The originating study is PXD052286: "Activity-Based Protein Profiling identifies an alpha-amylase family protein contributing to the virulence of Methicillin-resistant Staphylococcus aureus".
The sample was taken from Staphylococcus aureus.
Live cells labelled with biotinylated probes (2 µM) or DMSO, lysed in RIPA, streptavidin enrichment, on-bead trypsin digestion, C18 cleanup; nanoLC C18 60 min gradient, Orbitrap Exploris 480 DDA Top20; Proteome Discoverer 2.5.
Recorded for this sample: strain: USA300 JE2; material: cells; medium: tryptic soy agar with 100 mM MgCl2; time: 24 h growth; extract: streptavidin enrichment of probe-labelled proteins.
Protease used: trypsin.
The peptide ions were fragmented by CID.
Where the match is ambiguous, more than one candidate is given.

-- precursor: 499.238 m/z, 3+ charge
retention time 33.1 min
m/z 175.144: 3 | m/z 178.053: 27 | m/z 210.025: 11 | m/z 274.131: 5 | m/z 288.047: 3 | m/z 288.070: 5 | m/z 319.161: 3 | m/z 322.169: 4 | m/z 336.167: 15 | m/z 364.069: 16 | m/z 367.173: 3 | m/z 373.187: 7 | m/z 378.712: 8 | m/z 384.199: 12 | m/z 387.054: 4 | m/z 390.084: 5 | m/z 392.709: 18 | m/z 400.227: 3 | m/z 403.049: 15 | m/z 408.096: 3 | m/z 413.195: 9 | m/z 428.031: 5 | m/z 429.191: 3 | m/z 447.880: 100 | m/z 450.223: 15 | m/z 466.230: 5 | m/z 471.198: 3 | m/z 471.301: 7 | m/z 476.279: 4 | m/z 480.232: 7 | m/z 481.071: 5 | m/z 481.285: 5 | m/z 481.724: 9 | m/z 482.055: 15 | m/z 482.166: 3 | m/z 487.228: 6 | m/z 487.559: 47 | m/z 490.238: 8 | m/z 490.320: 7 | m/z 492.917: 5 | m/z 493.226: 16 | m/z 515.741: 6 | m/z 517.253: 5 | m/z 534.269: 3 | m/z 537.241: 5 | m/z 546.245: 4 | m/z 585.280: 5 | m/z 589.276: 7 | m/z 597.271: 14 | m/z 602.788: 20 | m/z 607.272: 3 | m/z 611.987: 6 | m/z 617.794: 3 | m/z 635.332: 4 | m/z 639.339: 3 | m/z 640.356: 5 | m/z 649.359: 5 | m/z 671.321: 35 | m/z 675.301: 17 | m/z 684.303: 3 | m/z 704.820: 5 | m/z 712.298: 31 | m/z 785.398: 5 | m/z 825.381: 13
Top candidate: GPHLEHLDMFGDK (0.99)
Chemical formula: C66H98N18O20S | Matched intensity: 53% | Bond coverage: 12 of 12 | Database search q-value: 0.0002 | Taxon: Staphylococcus aureus | Cleavage: one end was not made by the enzyme | Residues whose order the peaks leave open: none
Ions assigned: 319.161 y3 | 466.230 y4 | 597.271 y5 | 712.298 y6 | 825.381 y7 | 413.195 y7^2 | 481.724 y8^2 | 546.245 y9^2 | 602.788 y10^2 | 447.880 y11^3 | 480.232 y12^3 | 534.269 b5 | 671.321 b6 | 336.167 b6^2 | 392.709 b7^2 | 450.223 b8^2 | 515.741 b9^2 | 589.276 b10^2 | 617.794 b11^2 | 675.301 b12^2 | 537.241 y9-H2O^2 | 274.131 b3-H2O | 517.253 internal HLEH